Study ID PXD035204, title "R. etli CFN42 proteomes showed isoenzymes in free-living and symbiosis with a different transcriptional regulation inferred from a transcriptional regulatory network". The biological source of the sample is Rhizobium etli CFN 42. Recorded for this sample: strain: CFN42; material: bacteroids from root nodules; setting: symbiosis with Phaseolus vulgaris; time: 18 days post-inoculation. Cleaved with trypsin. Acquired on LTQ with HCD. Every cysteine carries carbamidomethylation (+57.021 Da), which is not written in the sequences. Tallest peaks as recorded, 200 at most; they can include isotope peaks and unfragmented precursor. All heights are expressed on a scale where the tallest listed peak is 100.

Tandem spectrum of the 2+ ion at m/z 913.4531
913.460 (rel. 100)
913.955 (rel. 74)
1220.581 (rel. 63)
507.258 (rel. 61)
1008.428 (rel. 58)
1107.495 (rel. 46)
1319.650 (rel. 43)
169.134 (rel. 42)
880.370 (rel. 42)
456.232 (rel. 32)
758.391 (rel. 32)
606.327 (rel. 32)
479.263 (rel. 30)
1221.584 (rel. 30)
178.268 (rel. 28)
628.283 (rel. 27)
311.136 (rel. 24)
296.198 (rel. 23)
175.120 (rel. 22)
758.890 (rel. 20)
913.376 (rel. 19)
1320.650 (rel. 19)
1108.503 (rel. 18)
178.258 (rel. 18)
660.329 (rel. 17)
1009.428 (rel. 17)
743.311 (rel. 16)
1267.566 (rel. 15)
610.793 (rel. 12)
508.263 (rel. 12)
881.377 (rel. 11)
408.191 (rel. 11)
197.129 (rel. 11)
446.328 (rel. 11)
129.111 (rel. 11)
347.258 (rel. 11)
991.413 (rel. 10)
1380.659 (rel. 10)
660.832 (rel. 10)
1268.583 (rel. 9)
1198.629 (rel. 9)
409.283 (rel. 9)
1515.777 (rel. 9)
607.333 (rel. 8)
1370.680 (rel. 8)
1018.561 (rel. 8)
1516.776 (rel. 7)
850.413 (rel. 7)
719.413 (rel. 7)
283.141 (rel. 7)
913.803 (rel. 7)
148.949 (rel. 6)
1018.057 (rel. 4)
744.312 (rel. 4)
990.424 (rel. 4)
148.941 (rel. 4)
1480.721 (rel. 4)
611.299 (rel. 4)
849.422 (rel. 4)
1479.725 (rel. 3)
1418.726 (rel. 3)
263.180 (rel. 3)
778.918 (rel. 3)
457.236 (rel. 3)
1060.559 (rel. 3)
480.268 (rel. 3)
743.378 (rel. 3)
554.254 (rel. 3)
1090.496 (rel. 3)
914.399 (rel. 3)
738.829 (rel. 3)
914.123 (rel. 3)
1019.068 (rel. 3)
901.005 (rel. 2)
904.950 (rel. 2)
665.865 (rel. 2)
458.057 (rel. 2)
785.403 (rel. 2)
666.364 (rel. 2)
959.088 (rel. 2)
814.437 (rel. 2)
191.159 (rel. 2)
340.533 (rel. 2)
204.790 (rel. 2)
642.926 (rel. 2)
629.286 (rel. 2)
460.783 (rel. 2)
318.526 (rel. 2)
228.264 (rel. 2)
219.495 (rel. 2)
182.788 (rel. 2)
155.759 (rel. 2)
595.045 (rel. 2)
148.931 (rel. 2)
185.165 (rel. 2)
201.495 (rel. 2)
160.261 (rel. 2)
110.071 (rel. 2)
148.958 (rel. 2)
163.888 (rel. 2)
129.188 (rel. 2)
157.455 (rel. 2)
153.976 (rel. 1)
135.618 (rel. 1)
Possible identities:
  (-17.03)-QAGAPVVLVQHDGDSGHR	99%
Elemental formula: C77H120N26O26 | Calculated monoisotopic mass: 1824.8867 Da | Precursor mass error: +2.7 ppm | Intensity explained: 80% | Bond coverage: 11 of 17 | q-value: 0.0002 | Neutral mass: 1824.892 Da | Order taken from the database: Q1-A4, G13-D14, S15-H17
Peak annotations: immonium H = 110.07 | PV-CO internal = 169.13 | y(1) = 175.12 | PV internal = 197.13 | a(4) = 283.14 | PVV internal = 296.20 | b(4) = 311.14 | b(5) = 408.19 | PVVL internal = 409.28 | y(4) = 456.23 | y(4)+i = 457.24 | a(6) = 479.26 | a(6)+i = 480.27 | b(6) = 507.26 | b(6)+i = 508.26 | y(10)(2+) = 554.25 | b(7) = 606.33 | b(7)+i = 607.33 | y(11)(2+) = 610.79 | y(11)(2+)+i = 611.30 | y(6) = 628.28 | y(6)+i = 629.29 | y(12)(2+) = 660.33 | y(12)(2+)+i = 660.83 | b(8) = 719.41 | y(7) = 743.31 | y(7)+i = 744.31 | y(14)(2+) = 758.39 | y(14)(2+)+i = 758.89 | y(15)-NH3(2+) = 785.40 | y(17)-NH3(2+) = 849.42 | y(8) = 880.37 | y(8)+i = 881.38 | prec-NH3(2+) = 904.95 | prec(2+) = 913.46 | prec(2+)+i = 913.96 | y(9)-H2O = 990.42 | y(9) = 1008.43 | y(9)+i = 1009.43 | y(10) = 1107.50 | y(10)+i = 1108.50 | b(12) = 1198.63 | y(11) = 1220.58 | y(11)+i = 1221.58 | y(12) = 1319.65 | y(12)+i = 1320.65 | b(14) = 1370.68 | y(13) = 1418.73 | y(14) = 1515.78 | y(14)+i = 1516.78